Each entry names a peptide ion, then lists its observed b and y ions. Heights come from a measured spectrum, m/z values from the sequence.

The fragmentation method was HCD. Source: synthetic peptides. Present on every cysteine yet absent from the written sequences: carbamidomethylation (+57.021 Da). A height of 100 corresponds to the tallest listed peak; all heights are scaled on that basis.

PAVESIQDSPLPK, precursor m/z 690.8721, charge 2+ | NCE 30
147.11 / 29 [y1]
169.10 / 100 [b2]
244.17 / 71 [y2]
268.17 / 48 [b3]
397.21 / 40 [b4]
454.30 / 12 [y4]
484.24 / 17 [b5]
541.33 / 26 [y5]
606.83 / 8 [y11++]
656.36 / 13 [y6]
725.38 / 7 [b7]
784.42 / 26 [y7]
840.41 / 12 [b8]
897.50 / 16 [y8]
927.44 / 13 [b9]
984.54 / 48 [y9]
1113.58 / 79 [y10]
1212.65 / 26 [y11]
1283.68 / 20 [y12]

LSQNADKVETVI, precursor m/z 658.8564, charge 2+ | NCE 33
132.10 / 86 [y1]
201.12 / 100 [b2]
231.17 / 92 [y2]
329.18 / 16 [b3]
332.22 / 3 [y3]
379.20 / 5 [b7++]
428.73 / 6 [b8++]
443.22 / 23 [b4]
461.26 / 6 [y4]
493.25 / 12 [b9++]
514.26 / 36 [b5]
543.77 / 16 [b10++]
602.31 / 4 [y11++]
629.29 / 40 [b6]
688.42 / 8 [y6]
757.38 / 27 [b7]
803.45 / 14 [y7]
856.45 / 51 [b8]
874.49 / 12 [y8]
985.49 / 52 [b9]
988.53 / 19 [y9]
1086.54 / 76 [b10]
1116.59 / 4 [y10]
1185.61 / 12 [b11]
1203.62 / 7 [y11]

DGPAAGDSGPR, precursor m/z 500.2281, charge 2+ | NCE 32
175.12 / 9 [y1]
270.11 / 9 [b3]
341.15 / 14 [b4]
412.18 / 30 [b5]
414.20 / 88 [y9++]
416.23 / 52 [y4]
531.25 / 9 [y5]
588.27 / 100 [y6]
659.31 / 94 [y7]
730.35 / 51 [y8]
827.40 / 6 [y9]

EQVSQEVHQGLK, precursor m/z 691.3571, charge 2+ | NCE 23
147.11 / 22 [y1]
258.11 / 78 [b2]
317.22 / 17 [y3]
357.18 / 33 [b3]
445.28 / 32 [y4]
513.27 / 20 [y9++]
562.81 / 61 [y10++]
582.34 / 45 [y5]
618.30 / 17 [b11++]
626.84 / 13 [y11++]
681.40 / 25 [y6]
701.31 / 11 [b6]
800.38 / 10 [b7]
810.45 / 32 [y7]
937.44 / 15 [b8]
938.51 / 35 [y8]
1025.54 / 100 [y9]
1065.50 / 13 [b9]
1124.61 / 39 [y10]
1235.60 / 12 [b11]

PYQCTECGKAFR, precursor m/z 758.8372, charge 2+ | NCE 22
261.12 / 15 [b2]
389.18 / 35 [b3]
393.22 / 20 [y3]
578.34 / 16 [y5]
628.78 / 100 [y10++]
710.31 / 45 [y11++]
738.37 / 18 [y6]
968.46 / 25 [y8]
1128.49 / 42 [y9]